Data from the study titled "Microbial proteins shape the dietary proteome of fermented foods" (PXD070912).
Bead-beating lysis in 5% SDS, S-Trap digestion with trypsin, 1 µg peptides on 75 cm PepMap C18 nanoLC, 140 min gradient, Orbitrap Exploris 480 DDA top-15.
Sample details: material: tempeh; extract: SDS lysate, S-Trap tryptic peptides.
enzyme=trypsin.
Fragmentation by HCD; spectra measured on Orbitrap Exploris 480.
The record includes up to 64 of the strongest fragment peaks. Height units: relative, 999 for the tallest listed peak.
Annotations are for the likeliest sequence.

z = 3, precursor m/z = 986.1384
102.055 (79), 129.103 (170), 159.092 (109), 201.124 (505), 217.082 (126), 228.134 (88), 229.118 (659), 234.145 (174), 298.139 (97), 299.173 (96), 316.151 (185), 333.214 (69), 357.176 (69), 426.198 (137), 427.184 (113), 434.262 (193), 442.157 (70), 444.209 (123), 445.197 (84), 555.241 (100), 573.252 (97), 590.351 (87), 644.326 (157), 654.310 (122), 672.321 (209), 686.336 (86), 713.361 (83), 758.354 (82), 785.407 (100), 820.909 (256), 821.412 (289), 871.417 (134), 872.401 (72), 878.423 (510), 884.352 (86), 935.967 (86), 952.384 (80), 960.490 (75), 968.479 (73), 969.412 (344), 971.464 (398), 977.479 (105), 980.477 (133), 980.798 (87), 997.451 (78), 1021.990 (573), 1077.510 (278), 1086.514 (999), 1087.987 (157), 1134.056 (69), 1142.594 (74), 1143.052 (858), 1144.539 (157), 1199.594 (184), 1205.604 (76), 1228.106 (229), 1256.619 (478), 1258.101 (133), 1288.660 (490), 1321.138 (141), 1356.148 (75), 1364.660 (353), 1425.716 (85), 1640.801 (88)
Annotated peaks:
- y19 2+, 1086.514
- y20 2+, 1143.052
- b2, 229.118
- y18 2+, 1021.990
- y16 2+, 878.423
- a2, 201.124
- y12, 1288.660
- y23 2+, 1256.619
- y17 2+, 971.464
- y25 2+, 1364.660
- y8, 821.412
- y19-H2O 2+, 1077.510
- y15 2+, 820.909
- y22 2+, 1228.106
- b7, 672.321
- y4, 434.262
- b3, 316.151
- y21 2+, 1199.594
- y2, 234.145
- y1-H2O, 129.103
- a7, 644.326
- y24 2+, 1321.138
- parent-NH3 3+, 980.477
- int. ES, 217.082
- b7-H2O, 654.310
- b4-H2O, 427.184
- imm(W), 159.092
- b8, 785.407
- b3-H2O, 298.139
- y15, 1640.801
- int. GGL, 228.134
- y6, 590.351
- y13, 1425.716
- b4, 445.197
- y13 2+, 713.361
- imm(E), 102.055
- y25-NH3 2+, 1356.148
- y3, 333.214
- y20-H2O 2+, 1134.056
- int. EGGL, 357.176
Candidates, best first:
1) VESEGGLIETWN[Deamidated]SQHPELQC[Carbamidomethyl]AGVTVSK	0.98
Theoretical neutral mass: 2955.3920 Da
Error: +0.5 ppm
Explained intensity: 79%
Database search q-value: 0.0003
Precursor neutral mass: 2955.393 Da
Order not fixed by the main ion series: V1-E2, S13-Q14, P16-Q19, C20-A21, G22-V23, S26-K27